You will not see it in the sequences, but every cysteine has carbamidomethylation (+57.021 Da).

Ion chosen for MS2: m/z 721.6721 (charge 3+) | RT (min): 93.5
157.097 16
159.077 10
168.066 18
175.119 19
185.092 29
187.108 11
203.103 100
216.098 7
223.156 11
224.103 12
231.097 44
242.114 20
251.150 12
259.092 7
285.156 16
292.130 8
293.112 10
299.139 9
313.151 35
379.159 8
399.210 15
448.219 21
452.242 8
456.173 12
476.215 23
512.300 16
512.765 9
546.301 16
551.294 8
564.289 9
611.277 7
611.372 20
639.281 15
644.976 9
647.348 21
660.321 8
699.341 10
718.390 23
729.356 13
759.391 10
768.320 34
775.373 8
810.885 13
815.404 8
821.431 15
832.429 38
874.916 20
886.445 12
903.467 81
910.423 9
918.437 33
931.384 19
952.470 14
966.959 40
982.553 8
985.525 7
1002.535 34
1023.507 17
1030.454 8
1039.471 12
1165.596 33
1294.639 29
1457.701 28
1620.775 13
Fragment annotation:
157.097 internal PS-CO
159.077 internal TG
185.092 internal PS
203.103 a2
216.098 internal SGA
224.103 internal PSG-H2O
231.097 b2
242.114 internal PSG
285.156 internal VAN
292.130 internal GAY
293.112 internal YE
313.151 internal PSGA
379.159 internal SGAY
448.219 internal YVAN
476.215 internal PSGAY
546.301 y5
639.281 internal PSGAYY
644.976 y18+++
647.348 y6
718.390 y7
729.356 y13++
810.885 y14++
815.404 y8-NH3
832.429 y8
874.916 y16++
886.445 y9-NH3
903.467 y9
918.437 y17++
966.959 y18++
1002.535 y10
1165.596 y11
1294.639 y12
1457.701 y13
1620.775 y14
Possible identities:
  TEPSGAYYEYVANATGRGEK | 99%
Mods: none
Error: +1.3 ppm
Backbone bonds with an ion: 13 of 19
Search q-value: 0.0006
Organism: Caenorhabditis elegans
Measured neutral mass: 2161.994 Da
Order taken from the database: T1-E2, G5-A6, G16-K20

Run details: Species listed for the study: Caenorhabditis elegans and Homo sapiens. Cleavage enzyme: trypsin. Instrument: Q Exactive HF (fragmentation by HCD).